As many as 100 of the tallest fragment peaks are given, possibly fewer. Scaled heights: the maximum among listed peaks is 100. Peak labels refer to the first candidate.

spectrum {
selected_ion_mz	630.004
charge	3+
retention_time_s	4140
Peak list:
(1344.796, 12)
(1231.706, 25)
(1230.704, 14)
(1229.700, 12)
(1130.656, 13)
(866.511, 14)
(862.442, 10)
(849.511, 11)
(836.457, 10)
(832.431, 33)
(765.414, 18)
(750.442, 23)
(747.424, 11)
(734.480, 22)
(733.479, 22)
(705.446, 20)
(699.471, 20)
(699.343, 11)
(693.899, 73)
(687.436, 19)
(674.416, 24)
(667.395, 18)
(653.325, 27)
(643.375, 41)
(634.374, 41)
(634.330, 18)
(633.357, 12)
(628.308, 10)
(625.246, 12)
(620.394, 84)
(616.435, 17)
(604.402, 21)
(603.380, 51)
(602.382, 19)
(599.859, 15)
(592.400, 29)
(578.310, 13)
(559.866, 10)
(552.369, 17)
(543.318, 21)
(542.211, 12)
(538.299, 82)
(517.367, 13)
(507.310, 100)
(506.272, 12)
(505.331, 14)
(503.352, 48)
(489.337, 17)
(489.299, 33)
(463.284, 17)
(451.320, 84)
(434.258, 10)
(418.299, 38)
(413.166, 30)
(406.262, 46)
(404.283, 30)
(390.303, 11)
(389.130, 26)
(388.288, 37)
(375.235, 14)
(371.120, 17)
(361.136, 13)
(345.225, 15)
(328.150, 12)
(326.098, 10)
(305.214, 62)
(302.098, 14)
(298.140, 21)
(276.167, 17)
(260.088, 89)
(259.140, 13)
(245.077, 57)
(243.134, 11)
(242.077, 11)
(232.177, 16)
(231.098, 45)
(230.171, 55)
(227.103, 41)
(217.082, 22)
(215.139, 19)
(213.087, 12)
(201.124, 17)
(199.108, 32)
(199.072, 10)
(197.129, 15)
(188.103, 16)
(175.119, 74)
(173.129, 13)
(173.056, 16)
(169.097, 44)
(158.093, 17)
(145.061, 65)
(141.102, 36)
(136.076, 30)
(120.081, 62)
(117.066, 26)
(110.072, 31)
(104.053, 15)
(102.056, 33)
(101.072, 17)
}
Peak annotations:
m/z 175.12: y1
m/z 276.17: y2
m/z 375.24: y3
m/z 538.30: y4
m/z 653.33: y5
m/z 543.32: y6++
m/z 599.86: y7++
m/z 643.38: y8++
m/z 693.90: y9++
m/z 750.44: y10++
m/z 145.06: b2
m/z 260.09: b3
m/z 389.13: b4
m/z 158.09: y1-NH3
m/z 259.14: y2-NH3
m/z 634.37: y8-H2O++
m/z 242.08: b3-H2O
m/z 371.12: b4-H2O
m/z 117.07: a2
m/z 361.14: a4
m/z 302.10: int. GDE
m/z 102.06: immonium E
m/z 136.08: immonium Y
m/z 305.21: cleaved tag
Likeliest peptide: SGDELTSLK(tmtpro)DYVTR
Match confidence: 0.99
Other candidates: none close
Modified residues: a TMTpro tag on K9; Theoretical neutral mass: 1886.9910 Da; Share of listed intensity explained: 31%; Bond coverage: 12 of 13; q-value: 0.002; Residues whose order the peaks leave open: S1-G2

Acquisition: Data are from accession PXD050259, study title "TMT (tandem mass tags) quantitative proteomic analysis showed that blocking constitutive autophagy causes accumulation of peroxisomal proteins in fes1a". Material from Arabidopsis thaliana was analysed. The sample: material: seedlings; medium: MS solid medium. The protease here was trypsin. Fragmentation by HCD; spectra measured on Q Exactive HF.